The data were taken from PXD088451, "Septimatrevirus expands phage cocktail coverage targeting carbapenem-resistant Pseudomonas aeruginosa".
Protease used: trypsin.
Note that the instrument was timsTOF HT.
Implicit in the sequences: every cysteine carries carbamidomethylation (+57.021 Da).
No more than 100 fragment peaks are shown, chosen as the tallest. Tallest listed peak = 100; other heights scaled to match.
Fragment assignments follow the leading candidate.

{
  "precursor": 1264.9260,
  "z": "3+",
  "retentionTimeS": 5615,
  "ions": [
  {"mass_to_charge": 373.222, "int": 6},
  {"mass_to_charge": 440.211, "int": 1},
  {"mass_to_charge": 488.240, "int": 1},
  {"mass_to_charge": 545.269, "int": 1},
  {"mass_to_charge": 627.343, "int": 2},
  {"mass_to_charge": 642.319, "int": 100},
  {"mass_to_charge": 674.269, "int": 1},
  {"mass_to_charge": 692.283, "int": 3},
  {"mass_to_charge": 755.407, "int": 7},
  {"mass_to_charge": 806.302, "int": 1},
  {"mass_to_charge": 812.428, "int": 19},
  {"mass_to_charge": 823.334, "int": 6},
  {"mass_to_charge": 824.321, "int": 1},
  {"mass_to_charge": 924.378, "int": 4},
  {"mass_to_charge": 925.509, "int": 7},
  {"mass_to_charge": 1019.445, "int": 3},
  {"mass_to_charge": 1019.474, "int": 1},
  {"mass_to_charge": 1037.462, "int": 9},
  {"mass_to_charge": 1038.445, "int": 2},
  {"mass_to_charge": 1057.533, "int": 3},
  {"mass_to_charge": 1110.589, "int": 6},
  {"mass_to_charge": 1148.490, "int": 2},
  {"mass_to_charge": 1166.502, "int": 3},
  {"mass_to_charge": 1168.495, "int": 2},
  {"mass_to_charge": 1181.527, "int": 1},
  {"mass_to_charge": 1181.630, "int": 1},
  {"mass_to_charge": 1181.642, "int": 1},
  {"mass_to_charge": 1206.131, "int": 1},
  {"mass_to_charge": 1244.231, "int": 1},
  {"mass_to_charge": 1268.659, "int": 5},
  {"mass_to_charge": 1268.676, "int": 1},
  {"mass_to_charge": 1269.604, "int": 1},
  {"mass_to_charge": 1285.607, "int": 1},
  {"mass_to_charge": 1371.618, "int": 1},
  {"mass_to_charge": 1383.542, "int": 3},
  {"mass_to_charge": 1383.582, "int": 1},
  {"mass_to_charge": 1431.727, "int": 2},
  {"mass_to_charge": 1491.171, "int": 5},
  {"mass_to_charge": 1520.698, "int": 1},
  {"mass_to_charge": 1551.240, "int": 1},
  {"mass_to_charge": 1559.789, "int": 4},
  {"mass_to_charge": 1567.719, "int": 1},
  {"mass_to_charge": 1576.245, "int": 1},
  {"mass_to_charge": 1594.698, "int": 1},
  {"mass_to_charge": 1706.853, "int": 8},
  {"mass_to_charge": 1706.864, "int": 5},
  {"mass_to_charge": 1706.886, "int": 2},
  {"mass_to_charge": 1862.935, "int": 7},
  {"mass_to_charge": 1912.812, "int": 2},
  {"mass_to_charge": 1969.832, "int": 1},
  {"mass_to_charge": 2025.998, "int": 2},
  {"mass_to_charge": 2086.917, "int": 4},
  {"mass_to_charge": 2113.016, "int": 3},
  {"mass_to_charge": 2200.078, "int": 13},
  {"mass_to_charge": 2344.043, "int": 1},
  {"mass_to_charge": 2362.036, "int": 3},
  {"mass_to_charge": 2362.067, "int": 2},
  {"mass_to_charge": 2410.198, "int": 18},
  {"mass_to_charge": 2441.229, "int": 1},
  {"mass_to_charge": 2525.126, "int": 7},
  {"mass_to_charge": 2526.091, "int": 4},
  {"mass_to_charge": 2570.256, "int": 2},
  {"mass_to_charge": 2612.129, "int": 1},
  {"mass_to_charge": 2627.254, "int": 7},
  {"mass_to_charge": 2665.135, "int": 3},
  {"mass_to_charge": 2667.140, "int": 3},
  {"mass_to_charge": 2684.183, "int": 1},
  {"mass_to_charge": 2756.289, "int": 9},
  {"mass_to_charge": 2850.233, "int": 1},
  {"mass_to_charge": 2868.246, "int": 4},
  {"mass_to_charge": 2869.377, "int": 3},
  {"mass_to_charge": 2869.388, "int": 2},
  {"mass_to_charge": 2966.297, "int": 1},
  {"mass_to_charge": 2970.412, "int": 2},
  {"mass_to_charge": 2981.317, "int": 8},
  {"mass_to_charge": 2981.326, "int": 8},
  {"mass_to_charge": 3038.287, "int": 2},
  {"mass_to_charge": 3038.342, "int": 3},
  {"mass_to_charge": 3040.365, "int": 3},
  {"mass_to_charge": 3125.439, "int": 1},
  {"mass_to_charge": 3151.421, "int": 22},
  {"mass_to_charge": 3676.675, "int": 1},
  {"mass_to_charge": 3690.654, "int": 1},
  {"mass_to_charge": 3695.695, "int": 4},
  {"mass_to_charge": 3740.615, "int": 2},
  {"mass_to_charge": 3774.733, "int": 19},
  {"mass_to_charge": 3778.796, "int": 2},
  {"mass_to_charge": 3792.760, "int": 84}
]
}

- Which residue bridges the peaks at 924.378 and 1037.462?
  Subtraction gives 113.084, which matches the residue mass of leucine or isoleucine (L/I) (113.084).

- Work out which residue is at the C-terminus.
  Arginine (R)

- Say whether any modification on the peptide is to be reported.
  No reportable modification.

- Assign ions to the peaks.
  373.222 is y3, 488.240 is y4, 545.269 is y5, 642.319 is y6, 755.407 is y7, 812.428 is y8, 925.509 is y9, 1110.589 is y11, 1181.630 is y12, 1268.659 is y13, 1431.727 is y14, 1559.789 is y15, 1706.853 is y16, 1862.935 is y18, 2025.998 is y19, 2113.016 is y20, 2200.078 is y21, 2410.198 is y23, 2570.256 is y24, 1285.607 is y24²⁺, 2627.254 is y25, 2756.289 is y26, 2869.388 is y27, 2970.412 is y28, 1551.240 is y29²⁺, 692.283 is b6, 823.334 is b7, 924.378 is b8, 1037.462 is b9, 1166.502 is b10, 1383.542 is b12, 2086.917 is b19, 2362.036 is b21, 2525.126 is b22, 2612.129 is b23, 2868.246 is b26, 2981.326 is b27, 3038.342 is b28, 3151.421 is b29, 674.269 is b6-H2O, 806.302 is b7-NH3, 1019.445 is b9-H2O, 1148.490 is b10-H2O, 1912.812 is b17-H2O, 1969.832 is b18-H2O, 2344.043 is b21-H2O, 2665.135 is b24-H2O, 2850.233 is b26-H2O, 3792.760 is precursor

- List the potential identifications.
  IDENGYMTIEGCPISSYGVFQYSAGQLGLPGDPTR 0.99

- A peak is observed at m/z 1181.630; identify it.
  The peak at m/z 1181.630 belongs to y12, i.e. the last 12 residues (AGQLGLPGDPTR), charge 1+.

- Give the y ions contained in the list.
  y3, y4, y5, y6, y7, y8, y9, y11, y12, y13, y14, y15, y16, y18, y19, y20, y21, y23, y24, y25, y26, y27, y28 and y29.

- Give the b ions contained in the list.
  b6, b7, b8, b9, b10, b12, b19, b21, b22, b23, b26, b27, b28 and b29.